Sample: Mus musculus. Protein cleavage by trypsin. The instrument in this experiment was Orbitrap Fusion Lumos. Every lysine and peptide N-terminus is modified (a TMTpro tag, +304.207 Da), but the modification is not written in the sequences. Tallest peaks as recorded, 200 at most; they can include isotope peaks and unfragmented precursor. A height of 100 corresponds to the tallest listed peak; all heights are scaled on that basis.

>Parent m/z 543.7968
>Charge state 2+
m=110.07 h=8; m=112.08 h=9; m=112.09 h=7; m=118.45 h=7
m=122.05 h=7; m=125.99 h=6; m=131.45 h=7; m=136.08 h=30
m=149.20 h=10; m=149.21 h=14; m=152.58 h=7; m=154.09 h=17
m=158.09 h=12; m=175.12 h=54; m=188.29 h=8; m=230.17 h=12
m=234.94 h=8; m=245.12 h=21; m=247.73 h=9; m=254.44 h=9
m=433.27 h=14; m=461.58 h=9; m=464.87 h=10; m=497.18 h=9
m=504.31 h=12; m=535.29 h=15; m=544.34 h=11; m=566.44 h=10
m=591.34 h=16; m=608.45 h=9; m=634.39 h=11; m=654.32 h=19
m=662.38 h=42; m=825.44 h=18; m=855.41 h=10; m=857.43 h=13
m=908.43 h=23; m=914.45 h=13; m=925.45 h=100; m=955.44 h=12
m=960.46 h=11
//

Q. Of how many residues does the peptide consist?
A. Residue count: 7.

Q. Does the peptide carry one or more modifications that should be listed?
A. The answer is no.

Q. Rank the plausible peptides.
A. QASAYSR
Posterior probability: 95%

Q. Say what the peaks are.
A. 175.12: y(1), 654.32: y(6), 433.27: b(1), 504.31: b(2), 591.34: b(3), 662.38: b(4), 825.44: b(5), 158.09: y(1)-NH3, 245.12: y(2)-NH3, 634.39: a(4), 535.29: prec-NH3^2, 112.09: immonium R-NH3, 136.08: immonium Y

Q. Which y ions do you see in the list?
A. y1 and y6.

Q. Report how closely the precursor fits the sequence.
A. The expected m/z is 543.7968, making the error 0.0 ppm.

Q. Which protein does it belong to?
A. Transforming growth factor-beta-induced protein ig-h3 (Tgfbi, P82198), residues 656 to 662.